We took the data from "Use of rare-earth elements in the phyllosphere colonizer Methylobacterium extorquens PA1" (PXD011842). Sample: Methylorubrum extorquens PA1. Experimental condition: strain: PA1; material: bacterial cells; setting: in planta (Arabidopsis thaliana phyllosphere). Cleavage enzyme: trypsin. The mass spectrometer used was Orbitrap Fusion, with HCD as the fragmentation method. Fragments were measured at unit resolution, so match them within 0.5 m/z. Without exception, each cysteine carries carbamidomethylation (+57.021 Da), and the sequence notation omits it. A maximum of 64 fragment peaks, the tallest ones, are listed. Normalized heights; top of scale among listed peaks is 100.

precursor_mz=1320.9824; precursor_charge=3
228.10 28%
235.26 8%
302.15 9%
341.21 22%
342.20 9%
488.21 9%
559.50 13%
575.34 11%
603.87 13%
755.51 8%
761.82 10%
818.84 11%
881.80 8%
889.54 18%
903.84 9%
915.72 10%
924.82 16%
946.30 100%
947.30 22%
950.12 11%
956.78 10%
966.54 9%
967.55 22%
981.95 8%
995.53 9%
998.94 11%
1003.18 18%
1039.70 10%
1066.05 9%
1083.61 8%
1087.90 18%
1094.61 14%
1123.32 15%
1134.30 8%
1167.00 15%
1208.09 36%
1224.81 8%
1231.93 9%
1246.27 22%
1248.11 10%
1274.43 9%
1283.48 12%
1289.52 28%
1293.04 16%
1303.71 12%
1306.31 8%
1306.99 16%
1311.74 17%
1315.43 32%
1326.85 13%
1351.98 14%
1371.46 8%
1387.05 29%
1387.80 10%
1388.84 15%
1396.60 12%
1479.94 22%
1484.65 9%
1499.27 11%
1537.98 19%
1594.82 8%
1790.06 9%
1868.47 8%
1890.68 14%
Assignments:
- y8, 966.54
- y10 +GA, 1094.61
- y18, 1890.68
- y18(2+), 946.30
- y22(2+), 1167.00
- y26(2+), 1387.05
- y26(3+), 924.82
- y28(2+) +AD, 1479.94
- y30(2+) +DD, 1594.82
- b2 +VQ, 228.10
- b3 +L, 341.21
- b4 +F, 488.21
- b13, 1388.84
- b17(2+), 915.72
- b27(3+), 956.78
- b7-H2O, 755.51
- b13-NH3, 1371.46
Likeliest peptide: VQLFVDADDADAKQLAEQIPSTTSADHGAPFAEIFSR
Confidence in the match: 90%
Modifications: none | Formula: C174H266N46O60 | Monoisotopic mass: 3959.9177 Da | Backbone bonds with an ion: 12 of 36 | Precursor neutral mass: 3959.925 Da